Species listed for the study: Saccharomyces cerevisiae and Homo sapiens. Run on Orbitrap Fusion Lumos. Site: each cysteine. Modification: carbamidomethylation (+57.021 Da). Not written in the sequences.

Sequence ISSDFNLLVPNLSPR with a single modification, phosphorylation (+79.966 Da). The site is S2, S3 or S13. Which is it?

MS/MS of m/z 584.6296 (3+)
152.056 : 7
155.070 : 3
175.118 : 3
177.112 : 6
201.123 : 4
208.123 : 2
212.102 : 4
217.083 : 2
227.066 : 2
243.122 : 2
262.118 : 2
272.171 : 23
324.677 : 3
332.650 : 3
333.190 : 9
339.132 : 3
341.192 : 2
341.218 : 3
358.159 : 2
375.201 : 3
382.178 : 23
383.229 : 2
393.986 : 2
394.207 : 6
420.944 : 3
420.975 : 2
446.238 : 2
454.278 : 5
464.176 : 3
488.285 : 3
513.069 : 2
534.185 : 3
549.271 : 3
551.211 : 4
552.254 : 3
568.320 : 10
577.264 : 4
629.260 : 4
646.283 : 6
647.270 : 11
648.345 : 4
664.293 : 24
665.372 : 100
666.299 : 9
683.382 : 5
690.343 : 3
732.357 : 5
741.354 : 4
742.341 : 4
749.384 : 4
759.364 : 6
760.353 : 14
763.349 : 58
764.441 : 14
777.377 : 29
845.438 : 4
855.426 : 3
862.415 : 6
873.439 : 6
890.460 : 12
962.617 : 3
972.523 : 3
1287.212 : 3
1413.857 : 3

Answer: S13 (ISSDFNLLVPNLS(ph)PR). With the modification on S13 there is a fit to b_6 at 664.293, y_6 at 763.349 and b_7 at 777.377; with it on S3 there is not. Fits S13, not S2: b_6 at 664.293, y_6 at 763.349 and b_7 at 777.377.

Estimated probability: 99%
Labelled peaks:
y_6-H3PO4: 665.372
y_6: 763.349
b_7: 777.377
b_6: 664.293
y_2: 272.171
y_6^2: 382.178
y_7-H3PO4: 764.441
b_7-NH3: 760.353
b_8: 890.460
b_6-NH3: 647.270
y_5-H3PO4: 568.320
y_6-H3PO4^2: 333.190
y_5: 666.299
y_7: 862.415
b_7-H2O: 759.364
b_8-NH3: 873.439
b_6-H2O: 646.283
y_4-H3PO4: 454.278
b_2: 201.123
a_7: 749.384
int(PN): 212.102
y_4: 552.254
int(FNL): 375.201
int(NLL): 341.218
int(FNLL): 488.285
y_1: 175.118
int(SDFN): 464.176
int(FN): 262.118
y_3-H3PO4: 341.192